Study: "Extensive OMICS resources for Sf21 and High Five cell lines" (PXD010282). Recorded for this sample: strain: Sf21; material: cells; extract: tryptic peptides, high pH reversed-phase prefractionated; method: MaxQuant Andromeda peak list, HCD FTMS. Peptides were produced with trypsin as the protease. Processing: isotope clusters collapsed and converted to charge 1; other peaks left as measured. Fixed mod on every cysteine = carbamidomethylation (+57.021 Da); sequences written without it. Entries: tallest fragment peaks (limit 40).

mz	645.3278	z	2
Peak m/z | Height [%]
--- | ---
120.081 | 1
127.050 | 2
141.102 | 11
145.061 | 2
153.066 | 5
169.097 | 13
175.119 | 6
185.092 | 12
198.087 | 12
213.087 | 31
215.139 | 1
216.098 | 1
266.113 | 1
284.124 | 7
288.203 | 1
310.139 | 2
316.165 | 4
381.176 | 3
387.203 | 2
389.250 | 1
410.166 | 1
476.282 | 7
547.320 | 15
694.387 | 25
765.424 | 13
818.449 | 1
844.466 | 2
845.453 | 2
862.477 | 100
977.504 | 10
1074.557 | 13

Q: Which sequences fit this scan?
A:
1) GSAPDPAFASTLR [99%]

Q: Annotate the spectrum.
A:
175.119	y1
288.203	y2
389.250	y3
476.282	y4
547.320	y5
694.387	y6
765.424	y7
862.477	y8
977.504	y9
1074.557	y10
145.061	b2
216.098	b3
844.466	y8-H2O
845.453	y8-NH3
127.050	b2-H2O
198.087	b3-H2O
410.166	b5-H2O
141.102	internal-AP-CO
169.097	internal-AP
185.092	internal-PD-CO
213.087	internal-PD
215.139	internal-TL
284.124	internal-APD
310.139	internal-PDP
316.165	internal-PAF
381.176	internal-APDP
387.203	internal-PAFA
120.081	imm F

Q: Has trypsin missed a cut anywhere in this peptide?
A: None present.

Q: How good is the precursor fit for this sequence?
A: Error in ppm: -0.1 (calculated m/z 645.3279).

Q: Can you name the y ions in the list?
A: y1, y2, y3, y4, y5, y6, y7, y8, y9 and y10.

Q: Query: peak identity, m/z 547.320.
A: m/z 547.320 is assigned as y5, that is, the last 5 residues (ASTLR), charge 1+.